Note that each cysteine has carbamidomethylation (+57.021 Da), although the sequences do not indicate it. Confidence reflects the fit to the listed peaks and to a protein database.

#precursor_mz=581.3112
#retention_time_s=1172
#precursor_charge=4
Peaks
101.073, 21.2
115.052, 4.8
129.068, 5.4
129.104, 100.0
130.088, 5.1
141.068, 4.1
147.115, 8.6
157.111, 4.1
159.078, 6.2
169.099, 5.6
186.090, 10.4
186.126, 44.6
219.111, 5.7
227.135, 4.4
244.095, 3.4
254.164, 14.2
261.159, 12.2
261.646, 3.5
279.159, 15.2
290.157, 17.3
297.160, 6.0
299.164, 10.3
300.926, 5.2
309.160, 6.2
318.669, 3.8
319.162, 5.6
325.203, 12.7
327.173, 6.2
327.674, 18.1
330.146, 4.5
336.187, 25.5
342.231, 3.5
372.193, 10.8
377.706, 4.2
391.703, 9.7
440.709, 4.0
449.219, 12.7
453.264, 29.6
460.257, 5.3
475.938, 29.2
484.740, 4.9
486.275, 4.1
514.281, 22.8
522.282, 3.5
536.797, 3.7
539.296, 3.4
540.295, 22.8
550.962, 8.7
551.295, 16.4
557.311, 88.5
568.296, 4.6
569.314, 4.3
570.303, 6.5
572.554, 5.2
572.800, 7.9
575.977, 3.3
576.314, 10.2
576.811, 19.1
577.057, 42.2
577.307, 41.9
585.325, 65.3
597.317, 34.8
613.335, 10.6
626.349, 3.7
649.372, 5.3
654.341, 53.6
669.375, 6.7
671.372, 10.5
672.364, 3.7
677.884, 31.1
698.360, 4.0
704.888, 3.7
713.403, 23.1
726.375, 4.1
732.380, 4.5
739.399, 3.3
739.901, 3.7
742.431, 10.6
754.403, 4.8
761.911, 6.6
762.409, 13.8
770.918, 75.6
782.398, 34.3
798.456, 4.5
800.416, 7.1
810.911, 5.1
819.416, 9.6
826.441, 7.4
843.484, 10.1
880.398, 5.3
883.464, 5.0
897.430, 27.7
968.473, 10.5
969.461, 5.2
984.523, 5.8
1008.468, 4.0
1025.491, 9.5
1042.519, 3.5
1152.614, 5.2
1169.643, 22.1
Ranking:
* RPAQSGGQN[Deamidated]AGKPTQTGKPAQNK (confidence 99%)
Calculated mass: 2321.1836 Da
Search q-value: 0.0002
Source protein: Translation initiation factor IF-2 (infB, A0AAW9JZQ6)
Position in protein: 88-110
Species: Carnobacterium maltaromaticum
Assigned peaks: 101.073 immonium Q, 115.052 GG internal, 129.068 AG internal, 129.104 y1-H2O+, 130.088 y1-NH3+, 141.068 TG-H2O internal, 147.115 y1+, 159.078 TG internal, 169.099 PA internal, 186.090 GQ internal, 186.126 GK internal, 227.135 b4++, 244.095 QN[Deamidated] internal, 254.164 b2+, 261.159 y2+, 261.646 b5-H2O++, 279.159 y5++, 290.157 b6-H2O++, 297.160 PAQ internal, 299.164 b6++, 309.160 PTQ-H2O internal, 318.669 b7-H2O++, 319.162 b7-NH3++, 325.203 b3+, 327.173 PTQ internal, 327.674 b7++, 330.146 QSGG internal, 372.193 y3-NH3+, 391.703 b8++, 440.709 b9-NH3++, 449.219 b9++, 453.264 b4+, 460.257 y4+, 475.938 y14+++, 484.740 b10++, 486.275 y9++, 514.281 y15+++, 522.282 b5-H2O+, 536.797 y10++, 540.295 b5+, 557.311 y5+, 568.296 b12-H2O++, 575.977 y17+++, 576.314 y11-H2O++, 576.811 precursor-H2O++++, 577.057 precursor-NH3++++, 577.307 precursor-NH3++++ isotope, 585.325 y11++, 597.317 b6+, 613.335 PTQTGK internal, 626.349 a7+, 649.372 y12++, 654.341 b7+, 669.375 y13-NH3++, 677.884 y13++, 704.888 y14-NH3++, 713.403 y14++, 742.431 y7+, 754.403 a8+, 761.911 y15-H2O++, 762.409 y15-NH3++, 770.918 y15++, 782.398 b8+, 819.416 b17++, 843.484 y8+, 880.398 b9-NH3+, 883.464 b18++, 897.430 b9+, 968.473 b10+, 1008.468 b11-NH3+, 1025.491 b11+, 1152.614 y11-NH3+, 1169.643 y11+

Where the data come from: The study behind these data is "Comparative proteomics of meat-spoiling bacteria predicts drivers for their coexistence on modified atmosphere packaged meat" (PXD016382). Recorded for this sample: material: bacterial cells; medium: meat simulation medium; time: exponential growth phase. The enzyme used for digestion was trypsin. MS instrument: Q Exactive HF-X | fragmentation: HCD.